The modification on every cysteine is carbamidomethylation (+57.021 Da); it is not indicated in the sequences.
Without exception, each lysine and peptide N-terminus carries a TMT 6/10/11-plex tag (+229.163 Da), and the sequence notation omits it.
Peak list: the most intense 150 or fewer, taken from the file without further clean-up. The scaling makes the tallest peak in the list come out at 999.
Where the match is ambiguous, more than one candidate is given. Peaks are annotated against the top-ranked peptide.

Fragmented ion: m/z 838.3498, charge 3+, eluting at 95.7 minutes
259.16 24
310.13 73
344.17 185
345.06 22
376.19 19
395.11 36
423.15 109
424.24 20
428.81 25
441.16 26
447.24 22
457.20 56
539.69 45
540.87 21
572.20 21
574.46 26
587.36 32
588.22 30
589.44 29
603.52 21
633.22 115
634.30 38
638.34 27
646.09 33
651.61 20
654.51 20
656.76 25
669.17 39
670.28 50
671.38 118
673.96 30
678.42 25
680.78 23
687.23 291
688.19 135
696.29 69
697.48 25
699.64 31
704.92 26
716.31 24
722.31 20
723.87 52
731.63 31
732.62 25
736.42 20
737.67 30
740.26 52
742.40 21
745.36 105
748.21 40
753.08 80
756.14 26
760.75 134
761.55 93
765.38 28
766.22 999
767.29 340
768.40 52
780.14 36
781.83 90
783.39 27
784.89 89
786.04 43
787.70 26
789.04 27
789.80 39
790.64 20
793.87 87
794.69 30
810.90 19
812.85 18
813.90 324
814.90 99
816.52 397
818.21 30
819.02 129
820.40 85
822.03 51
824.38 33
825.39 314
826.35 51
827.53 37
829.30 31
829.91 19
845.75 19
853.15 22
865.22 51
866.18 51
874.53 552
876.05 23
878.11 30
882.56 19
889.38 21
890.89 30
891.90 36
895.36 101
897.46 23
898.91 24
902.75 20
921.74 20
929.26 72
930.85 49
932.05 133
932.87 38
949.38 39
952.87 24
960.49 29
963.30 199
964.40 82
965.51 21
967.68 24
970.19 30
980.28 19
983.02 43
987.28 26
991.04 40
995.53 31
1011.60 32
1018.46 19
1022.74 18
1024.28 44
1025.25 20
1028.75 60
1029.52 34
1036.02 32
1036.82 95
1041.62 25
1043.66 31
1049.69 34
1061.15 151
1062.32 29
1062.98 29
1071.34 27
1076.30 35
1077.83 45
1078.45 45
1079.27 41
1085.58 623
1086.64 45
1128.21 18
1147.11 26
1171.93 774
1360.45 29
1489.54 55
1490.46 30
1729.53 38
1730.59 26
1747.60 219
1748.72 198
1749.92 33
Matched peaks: y3 (344.17), y4 (457.20), y5 (572.20), b4 (687.23), b4 isotope (688.19), b10++ (745.36), b11-H3PO4++ (760.75), y7 (766.22), y7 isotope (767.29), b5 (816.52), b12-H3PO4++ (825.39), b12++ (874.53), y8 (895.36), b6 (963.30), b6 isotope (964.40), y9 (1024.28), y9 isotope (1025.25), b16-H3PO4++ (1036.82), b7 (1078.45), b16++ (1085.58), b9 (1360.45), b10 (1489.54), b10 isotope (1490.46), b12 (1747.60), b12 isotope (1748.72)
Match: DENVEFDS(+79.97)DEEEPPDLPLD
Conf.: almost certain, 99%
Not ruled out: none close
Mods: phosphorylation on S8
Chemical formula: C101[13C]4H155N21[15N]O47P
Calculated monoisotopic mass: 2512.0257 Da
Error: +0.7 ppm
Bond coverage: 11 of 18
Protein: Sodium channel modifier 1 (SCNM1, Q9BWG6)
Position in protein: 212-230
Precursor neutral mass: 2512.028 Da

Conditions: In terms of species, the sample is from Homo sapiens. Sample conditions: strain: HEK293T; material: cells; extract: phosphopeptide enrichment (Fe-NTA); fraction: 1. enzyme=trypsin. The peptide ions were fragmented by CID; the mass spectrometer was Orbitrap Fusion Lumos. Low-resolution MS/MS; allow 0.5 m/z on fragment masses.